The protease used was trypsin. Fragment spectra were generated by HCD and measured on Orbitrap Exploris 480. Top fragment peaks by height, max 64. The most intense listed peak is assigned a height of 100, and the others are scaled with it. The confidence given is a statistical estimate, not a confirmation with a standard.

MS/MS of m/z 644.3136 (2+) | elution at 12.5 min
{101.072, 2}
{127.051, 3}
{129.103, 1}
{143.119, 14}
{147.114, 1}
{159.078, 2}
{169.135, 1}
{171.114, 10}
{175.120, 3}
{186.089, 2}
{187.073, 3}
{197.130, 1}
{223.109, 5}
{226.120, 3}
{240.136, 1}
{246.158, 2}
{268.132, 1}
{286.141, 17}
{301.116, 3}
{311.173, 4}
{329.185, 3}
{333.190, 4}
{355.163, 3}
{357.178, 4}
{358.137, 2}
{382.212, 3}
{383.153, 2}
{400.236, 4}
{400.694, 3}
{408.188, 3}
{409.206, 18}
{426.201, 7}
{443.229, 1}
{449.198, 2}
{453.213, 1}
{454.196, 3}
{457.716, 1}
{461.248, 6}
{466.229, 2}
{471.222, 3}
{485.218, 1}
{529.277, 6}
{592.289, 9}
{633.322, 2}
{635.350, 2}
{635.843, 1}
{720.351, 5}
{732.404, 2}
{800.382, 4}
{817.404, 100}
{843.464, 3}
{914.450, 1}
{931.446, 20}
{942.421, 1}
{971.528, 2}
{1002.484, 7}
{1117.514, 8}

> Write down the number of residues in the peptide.
The peptide has 12 residues.

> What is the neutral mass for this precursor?
Computed: 1286.613 Da. Method: (m/z − 1.00728) × 2.

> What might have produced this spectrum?
GLDANPQMQSAR
Confidence: near certain, 99%
Also possible: none in contention

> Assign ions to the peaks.
175.120 is y1, 246.158 is y2, 333.190 is y3, 461.248 is y4, 592.289 is y5, 720.351 is y6, 817.404 is y7, 409.206 is y7++, 931.446 is y8, 466.229 is y8++, 1002.484 is y9, 1117.514 is y10, 171.114 is b2, 286.141 is b3, 357.178 is b4, 471.222 is b5, 800.382 is y7-NH3, 400.694 is y7-NH3++, 457.716 is y8-NH3++, 268.132 is b3-H2O, 453.213 is b5-H2O, 454.196 is b5-NH3, 143.119 is a2, 329.185 is a4, 443.229 is a5, 159.078 is internal-SA, 186.089 is internal-AN, 187.073 is internal-DA, 226.120 is internal-PQ, 301.116 is internal-DAN, 485.218 is internal-PQMQ, 101.072 is immonium Q

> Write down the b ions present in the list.
b2, b3, b4 and b5.

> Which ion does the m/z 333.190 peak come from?
m/z 333.190: y3, the last 3 residues (SAR), charge 1+.